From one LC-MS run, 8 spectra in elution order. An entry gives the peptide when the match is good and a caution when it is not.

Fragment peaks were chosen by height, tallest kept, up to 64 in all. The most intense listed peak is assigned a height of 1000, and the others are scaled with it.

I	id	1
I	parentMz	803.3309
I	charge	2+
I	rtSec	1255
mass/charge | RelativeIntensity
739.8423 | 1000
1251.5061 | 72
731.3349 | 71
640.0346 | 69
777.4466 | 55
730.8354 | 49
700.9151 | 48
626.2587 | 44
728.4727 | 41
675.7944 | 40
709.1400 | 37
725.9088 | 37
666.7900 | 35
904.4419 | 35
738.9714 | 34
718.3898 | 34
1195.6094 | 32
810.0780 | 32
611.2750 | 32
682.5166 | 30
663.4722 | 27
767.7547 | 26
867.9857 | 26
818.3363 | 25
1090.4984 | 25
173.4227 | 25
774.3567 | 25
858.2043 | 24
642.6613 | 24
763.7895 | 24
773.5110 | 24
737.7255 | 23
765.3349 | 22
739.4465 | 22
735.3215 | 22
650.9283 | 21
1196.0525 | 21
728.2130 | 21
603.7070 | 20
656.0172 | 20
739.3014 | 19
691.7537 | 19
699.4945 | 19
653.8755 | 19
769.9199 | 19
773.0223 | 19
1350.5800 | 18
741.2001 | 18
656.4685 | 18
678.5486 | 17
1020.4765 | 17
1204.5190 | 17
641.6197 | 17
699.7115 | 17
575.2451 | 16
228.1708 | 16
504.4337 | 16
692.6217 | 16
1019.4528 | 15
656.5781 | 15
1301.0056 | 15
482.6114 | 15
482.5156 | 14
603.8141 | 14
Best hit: no confident match

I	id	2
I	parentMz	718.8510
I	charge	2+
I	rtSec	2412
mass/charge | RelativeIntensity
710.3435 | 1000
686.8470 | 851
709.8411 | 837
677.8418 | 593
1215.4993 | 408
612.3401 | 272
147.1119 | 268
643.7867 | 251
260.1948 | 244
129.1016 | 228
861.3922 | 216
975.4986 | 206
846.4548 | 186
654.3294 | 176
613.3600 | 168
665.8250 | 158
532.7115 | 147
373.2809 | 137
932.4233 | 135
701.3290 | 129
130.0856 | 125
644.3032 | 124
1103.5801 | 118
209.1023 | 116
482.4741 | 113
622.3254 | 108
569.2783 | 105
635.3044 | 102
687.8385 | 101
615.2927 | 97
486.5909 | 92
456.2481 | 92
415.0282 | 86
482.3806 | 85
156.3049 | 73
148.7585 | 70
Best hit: EGM(+15.99)KETNEEIIK
Reliability: probable, 95%
Elemental formula: C59H101N15O24S
Marked peaks: 710.3435 [precursor-NH3++], 686.8470 [precursor-CH4SO++], 709.8411 [precursor-H2O++], 147.1119 [y1], 260.1948 [y2], 129.1016 [y1-H2O], 975.4986 [y8], 846.4548 [y7], 654.3294 [y11++], 613.3600 [y5-H2O], 532.7115 [b9++], 373.2809 [y3], 130.0856 [y1-NH3], 1103.5801 [y9], 622.3254 [y11-CH4SO++]

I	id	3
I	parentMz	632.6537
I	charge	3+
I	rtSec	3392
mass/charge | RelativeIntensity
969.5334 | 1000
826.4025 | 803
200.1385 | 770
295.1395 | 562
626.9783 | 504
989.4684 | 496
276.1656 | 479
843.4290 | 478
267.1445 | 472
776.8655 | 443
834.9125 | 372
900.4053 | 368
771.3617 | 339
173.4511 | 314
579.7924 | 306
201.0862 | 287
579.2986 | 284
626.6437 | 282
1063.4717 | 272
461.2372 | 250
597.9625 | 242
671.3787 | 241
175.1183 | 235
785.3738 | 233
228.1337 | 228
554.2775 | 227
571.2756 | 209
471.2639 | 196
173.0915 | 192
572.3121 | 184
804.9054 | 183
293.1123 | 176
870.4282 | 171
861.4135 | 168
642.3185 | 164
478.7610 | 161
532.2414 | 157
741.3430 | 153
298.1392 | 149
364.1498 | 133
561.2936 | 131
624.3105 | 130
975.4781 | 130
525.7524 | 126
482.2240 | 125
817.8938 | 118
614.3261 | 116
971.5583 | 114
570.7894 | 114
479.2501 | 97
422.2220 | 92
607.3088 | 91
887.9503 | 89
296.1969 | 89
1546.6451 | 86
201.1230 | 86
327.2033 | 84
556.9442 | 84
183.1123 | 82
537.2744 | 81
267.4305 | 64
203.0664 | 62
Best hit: NIVAYREENGAFSNRR
Reliability: probable, 85%
Elemental formula: C80H126N28O26
Marked peaks: 826.4025 [y14-NH3++], 200.1385 [a2], 626.9783 [precursor-NH3+++], 776.8655 [y13-NH3++], 834.9125 [y14++], 626.6437 [precursor-H2O+++], 461.2372 [y8++], 175.1183 [y1], 785.3738 [y13++], 228.1337 [b2], 861.4135 [b15++], 741.3430 [y12-NH3++], 561.2936 [b5], 975.4781 [b8], 525.7524 [y9++], 479.2501 [b8-H2O++], 327.2033 [b3], 556.9442 [y14+++]

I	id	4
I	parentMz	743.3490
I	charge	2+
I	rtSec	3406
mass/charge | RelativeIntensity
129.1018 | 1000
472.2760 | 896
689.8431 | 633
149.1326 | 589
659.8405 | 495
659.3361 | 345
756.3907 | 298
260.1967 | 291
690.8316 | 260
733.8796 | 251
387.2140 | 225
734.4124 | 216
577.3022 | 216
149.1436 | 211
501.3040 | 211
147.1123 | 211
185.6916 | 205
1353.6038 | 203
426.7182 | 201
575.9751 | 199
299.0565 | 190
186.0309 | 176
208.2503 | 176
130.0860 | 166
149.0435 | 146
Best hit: no reliable match

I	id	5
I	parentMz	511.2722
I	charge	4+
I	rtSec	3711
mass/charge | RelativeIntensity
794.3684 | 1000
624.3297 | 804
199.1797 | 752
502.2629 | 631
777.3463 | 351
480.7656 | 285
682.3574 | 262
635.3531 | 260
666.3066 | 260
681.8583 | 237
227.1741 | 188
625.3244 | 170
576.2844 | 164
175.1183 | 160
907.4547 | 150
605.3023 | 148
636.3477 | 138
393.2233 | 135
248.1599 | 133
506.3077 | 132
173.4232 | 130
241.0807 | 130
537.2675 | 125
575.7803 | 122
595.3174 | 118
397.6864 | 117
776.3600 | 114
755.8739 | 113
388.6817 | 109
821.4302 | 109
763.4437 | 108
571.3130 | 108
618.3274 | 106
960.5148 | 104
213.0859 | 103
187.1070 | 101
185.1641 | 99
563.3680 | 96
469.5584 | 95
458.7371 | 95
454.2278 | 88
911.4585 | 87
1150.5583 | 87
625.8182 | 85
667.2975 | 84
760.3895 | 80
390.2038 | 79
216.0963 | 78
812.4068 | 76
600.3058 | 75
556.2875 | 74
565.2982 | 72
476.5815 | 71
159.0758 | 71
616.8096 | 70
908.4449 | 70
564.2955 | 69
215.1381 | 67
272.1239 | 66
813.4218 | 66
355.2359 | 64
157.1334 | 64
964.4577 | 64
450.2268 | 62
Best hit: unknown

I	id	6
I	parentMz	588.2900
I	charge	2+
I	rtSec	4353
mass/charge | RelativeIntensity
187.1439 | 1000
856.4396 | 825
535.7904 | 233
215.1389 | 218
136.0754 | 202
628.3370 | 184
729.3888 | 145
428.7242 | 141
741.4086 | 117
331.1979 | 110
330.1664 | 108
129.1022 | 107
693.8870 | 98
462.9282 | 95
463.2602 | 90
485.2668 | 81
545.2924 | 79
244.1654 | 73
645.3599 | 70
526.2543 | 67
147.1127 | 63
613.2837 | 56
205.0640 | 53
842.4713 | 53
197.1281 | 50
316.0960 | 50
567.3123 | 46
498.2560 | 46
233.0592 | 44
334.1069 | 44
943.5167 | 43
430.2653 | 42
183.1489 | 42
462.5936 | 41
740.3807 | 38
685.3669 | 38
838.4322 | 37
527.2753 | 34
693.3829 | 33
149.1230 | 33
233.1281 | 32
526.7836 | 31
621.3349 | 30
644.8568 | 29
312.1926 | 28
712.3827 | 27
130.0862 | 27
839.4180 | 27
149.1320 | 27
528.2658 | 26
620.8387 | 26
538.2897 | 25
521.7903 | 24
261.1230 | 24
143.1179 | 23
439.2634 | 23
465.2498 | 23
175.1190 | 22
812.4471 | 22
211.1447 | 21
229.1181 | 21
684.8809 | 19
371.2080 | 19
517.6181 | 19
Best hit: C[+58.0055]ATITPNLER
Reliability: probable, 85%
Marked peaks: 628.3370 [y5], 729.3888 [y6], 463.2602 [y8-H2O++], 205.0640 [a2], 842.4713 [y7], 316.0960 [b3-H2O], 233.0592 [b2], 334.1069 [b3], 943.5167 [y8], 175.1190 [y1]

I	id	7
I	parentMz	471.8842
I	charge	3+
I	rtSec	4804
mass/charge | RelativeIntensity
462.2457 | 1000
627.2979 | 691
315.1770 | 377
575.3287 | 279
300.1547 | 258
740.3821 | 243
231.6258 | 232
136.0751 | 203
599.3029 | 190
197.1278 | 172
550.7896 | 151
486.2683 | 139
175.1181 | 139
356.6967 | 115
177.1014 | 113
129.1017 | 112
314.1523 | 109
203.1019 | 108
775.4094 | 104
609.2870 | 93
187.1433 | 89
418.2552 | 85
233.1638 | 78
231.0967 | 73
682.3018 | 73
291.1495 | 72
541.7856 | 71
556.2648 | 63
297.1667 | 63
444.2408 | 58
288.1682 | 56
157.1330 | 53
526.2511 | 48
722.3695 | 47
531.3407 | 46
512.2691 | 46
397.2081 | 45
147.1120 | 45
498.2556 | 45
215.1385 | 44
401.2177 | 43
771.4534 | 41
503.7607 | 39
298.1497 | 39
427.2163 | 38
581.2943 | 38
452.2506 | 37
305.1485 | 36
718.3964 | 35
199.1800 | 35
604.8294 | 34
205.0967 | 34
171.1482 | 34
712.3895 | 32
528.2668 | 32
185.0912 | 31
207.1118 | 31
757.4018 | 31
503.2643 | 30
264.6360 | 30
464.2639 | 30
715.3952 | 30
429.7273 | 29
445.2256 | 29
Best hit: none found

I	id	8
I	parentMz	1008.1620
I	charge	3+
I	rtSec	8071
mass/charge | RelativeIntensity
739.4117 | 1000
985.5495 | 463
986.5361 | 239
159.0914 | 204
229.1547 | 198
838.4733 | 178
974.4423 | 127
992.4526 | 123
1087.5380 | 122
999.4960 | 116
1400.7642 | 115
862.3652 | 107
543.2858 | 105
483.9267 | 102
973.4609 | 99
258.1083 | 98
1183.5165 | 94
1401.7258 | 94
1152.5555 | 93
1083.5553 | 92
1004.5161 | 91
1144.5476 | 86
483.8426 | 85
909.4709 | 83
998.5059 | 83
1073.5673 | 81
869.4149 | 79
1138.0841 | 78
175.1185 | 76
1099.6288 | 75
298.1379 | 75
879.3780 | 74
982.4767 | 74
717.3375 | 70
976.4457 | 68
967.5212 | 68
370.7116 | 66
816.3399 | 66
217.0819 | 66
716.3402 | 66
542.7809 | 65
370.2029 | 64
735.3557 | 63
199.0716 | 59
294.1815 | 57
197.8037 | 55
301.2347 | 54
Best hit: QELSEYELISEDWGGSTIFVPVSAHTK
Reliability: probable, 90%
Elemental formula: C136H204N32O46
Marked peaks: 739.4117 [y7], 985.5495 [y9], 159.0914 [immonium W], 838.4733 [y8], 974.4423 [b8-H2O], 992.4526 [b8], 1087.5380 [b9-H2O], 1400.7642 [y14], 543.2858 [y5], 258.1083 [b2], 879.3780 [b7], 967.5212 [y9-H2O], 217.0819 [internal SE], 370.2029 [y7++], 199.0716 [internal SE-H2O]

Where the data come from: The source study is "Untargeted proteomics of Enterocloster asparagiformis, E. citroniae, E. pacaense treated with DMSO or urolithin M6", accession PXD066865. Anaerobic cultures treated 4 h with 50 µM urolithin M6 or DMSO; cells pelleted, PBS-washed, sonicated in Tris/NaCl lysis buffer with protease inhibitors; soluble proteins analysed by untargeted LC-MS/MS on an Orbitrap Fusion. Sample conditions: material: cell lysate; treatment: vehicle (DMSO); time: 4 h. Enzyme: trypsin. The mass spectrometer was Orbitrap Fusion.